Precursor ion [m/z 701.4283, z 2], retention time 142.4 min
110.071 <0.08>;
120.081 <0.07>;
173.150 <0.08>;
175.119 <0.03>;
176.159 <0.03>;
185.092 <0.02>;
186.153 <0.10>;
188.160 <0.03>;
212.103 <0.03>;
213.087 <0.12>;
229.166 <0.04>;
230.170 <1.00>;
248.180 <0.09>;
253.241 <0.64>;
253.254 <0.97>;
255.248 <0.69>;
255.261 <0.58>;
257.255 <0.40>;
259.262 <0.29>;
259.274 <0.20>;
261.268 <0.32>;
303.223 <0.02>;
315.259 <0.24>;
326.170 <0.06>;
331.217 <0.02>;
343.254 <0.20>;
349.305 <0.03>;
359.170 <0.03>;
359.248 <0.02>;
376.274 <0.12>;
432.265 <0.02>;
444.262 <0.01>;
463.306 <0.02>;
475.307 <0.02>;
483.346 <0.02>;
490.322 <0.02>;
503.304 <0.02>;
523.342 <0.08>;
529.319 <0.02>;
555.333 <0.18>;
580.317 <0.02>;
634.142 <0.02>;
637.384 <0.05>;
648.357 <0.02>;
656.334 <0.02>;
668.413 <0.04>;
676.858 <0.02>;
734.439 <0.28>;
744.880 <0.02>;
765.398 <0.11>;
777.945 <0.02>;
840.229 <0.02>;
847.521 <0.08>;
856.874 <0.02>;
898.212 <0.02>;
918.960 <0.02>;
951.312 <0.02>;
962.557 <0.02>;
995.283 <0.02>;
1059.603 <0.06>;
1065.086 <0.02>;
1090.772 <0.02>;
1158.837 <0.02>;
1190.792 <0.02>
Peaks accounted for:
ion	m/z
intact tag	230.170
y4	734.439
a1	315.259
b1	343.254
b3	555.333
y1	376.274
y5	847.521
y2	523.342
Imm-F	120.081
y7	1059.603
y3	637.384
b4	668.413
y6	962.557
y1-NH3	359.248
Rank 1: [TMT6plex]-LPDLPNFK[TMT6plex] (confidence 99%)
Chemical formula: C61[13C]8H110N12[15N]2O16
Error: -0.9 ppm
Bond coverage: 7 of 7
Precursor neutral mass: 1400.842 Da
Residues the ladder does not order: none

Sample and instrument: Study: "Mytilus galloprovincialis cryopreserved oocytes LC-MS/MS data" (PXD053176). Organism of origin: Mytilus galloprovincialis. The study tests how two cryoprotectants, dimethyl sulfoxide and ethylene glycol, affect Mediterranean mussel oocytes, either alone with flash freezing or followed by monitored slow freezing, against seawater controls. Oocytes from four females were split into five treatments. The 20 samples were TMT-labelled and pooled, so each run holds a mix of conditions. The enzyme used for digestion was trypsin. The mass spectrometer was LTQ Orbitrap Elite.